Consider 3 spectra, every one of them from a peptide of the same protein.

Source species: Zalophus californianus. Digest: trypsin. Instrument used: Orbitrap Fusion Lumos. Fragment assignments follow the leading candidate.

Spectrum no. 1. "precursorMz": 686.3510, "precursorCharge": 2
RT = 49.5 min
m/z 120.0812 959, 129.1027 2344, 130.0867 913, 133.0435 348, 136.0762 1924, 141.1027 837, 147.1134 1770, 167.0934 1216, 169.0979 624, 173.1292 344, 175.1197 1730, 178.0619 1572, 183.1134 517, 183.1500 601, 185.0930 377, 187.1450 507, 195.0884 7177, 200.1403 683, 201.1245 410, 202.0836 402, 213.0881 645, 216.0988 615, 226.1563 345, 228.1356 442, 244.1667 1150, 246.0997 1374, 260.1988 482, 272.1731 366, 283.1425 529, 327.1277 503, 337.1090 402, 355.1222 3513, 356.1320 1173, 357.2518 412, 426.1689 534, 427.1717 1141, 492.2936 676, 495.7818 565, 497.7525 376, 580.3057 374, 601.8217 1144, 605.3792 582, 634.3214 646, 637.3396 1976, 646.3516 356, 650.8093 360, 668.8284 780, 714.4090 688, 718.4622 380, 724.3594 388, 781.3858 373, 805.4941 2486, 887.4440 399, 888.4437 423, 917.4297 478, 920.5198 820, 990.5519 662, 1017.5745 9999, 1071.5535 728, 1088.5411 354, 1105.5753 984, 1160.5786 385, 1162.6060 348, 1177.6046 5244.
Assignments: 175.1197 y1; 492.2936 y4; 605.3792 y5; 718.4622 y6; 805.4941 y7; 920.5198 y8; 1017.5745 y9; 1177.6046 y10; 195.0884 b2; 355.1222 b3; 1160.5786 y10-NH3; 580.3057 y10-H2O(2+); 337.1090 b3-H2O; 167.0934 a2; 327.1277 a3; 173.1292 internal-SL-CO; 183.1134 internal-SL-H2O; 185.0930 internal-PD-CO; 201.1245 internal-SL; 213.0881 internal-PD; 120.0812 imm F; 133.0435 imm C(cam)
Ranked matches:
1) GHC(cam)PDSLLFVAR (99%)

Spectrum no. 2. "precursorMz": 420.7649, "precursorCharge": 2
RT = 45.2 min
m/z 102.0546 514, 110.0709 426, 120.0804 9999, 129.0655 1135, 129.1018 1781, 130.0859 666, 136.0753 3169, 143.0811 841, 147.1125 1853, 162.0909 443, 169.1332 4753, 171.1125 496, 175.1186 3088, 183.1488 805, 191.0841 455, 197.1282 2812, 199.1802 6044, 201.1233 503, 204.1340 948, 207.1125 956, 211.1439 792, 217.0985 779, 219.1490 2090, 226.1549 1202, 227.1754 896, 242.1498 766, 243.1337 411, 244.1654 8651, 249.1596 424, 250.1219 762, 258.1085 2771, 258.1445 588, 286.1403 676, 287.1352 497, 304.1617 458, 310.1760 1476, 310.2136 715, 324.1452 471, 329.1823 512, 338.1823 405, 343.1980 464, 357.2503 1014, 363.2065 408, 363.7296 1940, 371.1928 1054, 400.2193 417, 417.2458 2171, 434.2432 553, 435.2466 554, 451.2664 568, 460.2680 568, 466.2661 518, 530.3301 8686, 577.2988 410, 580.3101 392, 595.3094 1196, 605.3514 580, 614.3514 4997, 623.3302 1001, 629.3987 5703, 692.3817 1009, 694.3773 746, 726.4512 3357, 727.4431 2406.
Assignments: 147.1125 y1; 244.1654 y2; 357.2503 y3; 614.3514 y6; 227.1754 b2; 129.1018 y1-H2O; 130.0859 y1-NH3; 226.1549 y2-H2O; 466.2661 b5-H2O; 199.1802 a2; 242.1498 internal-LGA; 258.1085 internal-GAE; 371.1928 internal-LGAE; 102.0546 imm E
Ranked matches:
1) LLGAELPK (99%)
Probable co-eluting peptide: IPVIIER [z=2] - 175.1186 y1; 211.1439 b2; 304.1617 y2; 310.2136 b3; 417.2458 y3; 530.3301 y4; 629.3987 y5; 726.4512 y6

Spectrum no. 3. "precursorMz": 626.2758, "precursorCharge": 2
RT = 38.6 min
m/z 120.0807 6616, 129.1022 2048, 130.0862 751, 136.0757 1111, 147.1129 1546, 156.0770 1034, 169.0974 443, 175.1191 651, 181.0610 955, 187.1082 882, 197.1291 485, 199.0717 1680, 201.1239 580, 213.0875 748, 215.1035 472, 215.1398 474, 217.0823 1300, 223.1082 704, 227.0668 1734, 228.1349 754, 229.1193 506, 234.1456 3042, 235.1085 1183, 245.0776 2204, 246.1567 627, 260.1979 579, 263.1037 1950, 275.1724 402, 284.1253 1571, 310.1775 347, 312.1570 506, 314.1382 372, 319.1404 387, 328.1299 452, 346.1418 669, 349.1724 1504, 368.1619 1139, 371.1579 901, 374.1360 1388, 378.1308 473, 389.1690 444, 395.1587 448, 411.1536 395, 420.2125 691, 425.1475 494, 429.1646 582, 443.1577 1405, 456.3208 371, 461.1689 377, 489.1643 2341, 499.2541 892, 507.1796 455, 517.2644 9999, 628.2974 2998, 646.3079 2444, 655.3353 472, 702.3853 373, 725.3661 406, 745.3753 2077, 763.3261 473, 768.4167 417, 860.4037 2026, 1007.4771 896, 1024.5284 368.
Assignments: 147.1129 y1; 234.1456 y2; 349.1724 y3; 420.2125 y4; 517.2644 y5; 646.3079 y6; 745.3753 y7; 860.4037 y8; 1007.4771 y9; 245.0776 b2; 507.1796 b4; 129.1022 y1-H2O; 130.0862 y1-NH3; 499.2541 y5-H2O; 628.2974 y6-H2O; 227.0668 b2-H2O; 374.1360 b3-H2O; 489.1643 b4-H2O; 217.0823 a2; 169.0974 internal-PA; 187.1082 internal-DV-CO; 201.1239 internal-VE-CO; 215.1035 internal-DV; 229.1193 internal-VE; 235.1085 internal-DF-CO; 263.1037 internal-DF; 284.1253 internal-PAD; 371.1579 internal-PADS; 378.1308 internal-DFD; 120.0807 imm F
Ranked matches:
1) EDFDVEPADSK (99%)

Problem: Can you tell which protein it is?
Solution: Complement C1s subcomponent (C1S, A0A6J2D5Z7).

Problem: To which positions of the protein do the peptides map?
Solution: EDFDVEPADSK (227-237), GHCPDSLLFVAR (238-249), LLGAELPK (419-426).

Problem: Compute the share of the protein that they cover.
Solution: covered=31; length=695 residues; coverage=4%